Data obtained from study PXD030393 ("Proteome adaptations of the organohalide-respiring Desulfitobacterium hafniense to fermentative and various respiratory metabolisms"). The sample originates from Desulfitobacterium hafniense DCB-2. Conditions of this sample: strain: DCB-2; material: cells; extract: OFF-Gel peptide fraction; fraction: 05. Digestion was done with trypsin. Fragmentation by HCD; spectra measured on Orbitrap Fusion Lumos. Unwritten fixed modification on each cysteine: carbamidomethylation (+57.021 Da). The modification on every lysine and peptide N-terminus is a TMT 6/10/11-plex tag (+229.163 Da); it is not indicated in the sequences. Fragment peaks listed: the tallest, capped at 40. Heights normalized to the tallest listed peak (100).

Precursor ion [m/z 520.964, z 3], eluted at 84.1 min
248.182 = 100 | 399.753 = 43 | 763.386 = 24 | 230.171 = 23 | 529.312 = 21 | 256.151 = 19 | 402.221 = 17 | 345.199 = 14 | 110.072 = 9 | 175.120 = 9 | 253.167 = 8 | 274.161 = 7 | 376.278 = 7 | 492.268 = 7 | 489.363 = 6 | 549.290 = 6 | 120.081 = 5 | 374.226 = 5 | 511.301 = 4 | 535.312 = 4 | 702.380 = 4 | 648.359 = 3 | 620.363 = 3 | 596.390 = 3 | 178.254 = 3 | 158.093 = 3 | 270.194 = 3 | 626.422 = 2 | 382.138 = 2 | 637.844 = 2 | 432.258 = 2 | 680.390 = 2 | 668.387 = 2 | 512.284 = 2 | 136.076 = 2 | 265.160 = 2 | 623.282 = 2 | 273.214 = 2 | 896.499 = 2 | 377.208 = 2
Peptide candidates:
* FDGVDLRPSGLR: very high, 98%
PTMs: only the fixed ones
Explained intensity: 48%
Cleavages seen: 7 of 11
Protein's organism: Desulfitobacterium hafniense
Precursor neutral mass: 1559.870 Da
Fragment ions: 120.081 immonium F, 158.093 y1-NH3, 175.120 y1, 230.171 whole tag, 256.151 y5-H2O++, 265.160 y5++, 270.194 y2-H2O, 399.753 y7++, 432.258 y4, 492.268 b2, 511.301 y5-H2O, 512.284 y5-NH3, 529.312 y5, 535.312 y10++, 549.290 b3, 620.363 a4, 648.359 b4, 668.387 y6-NH3, 763.386 b5, 896.499 y8-NH3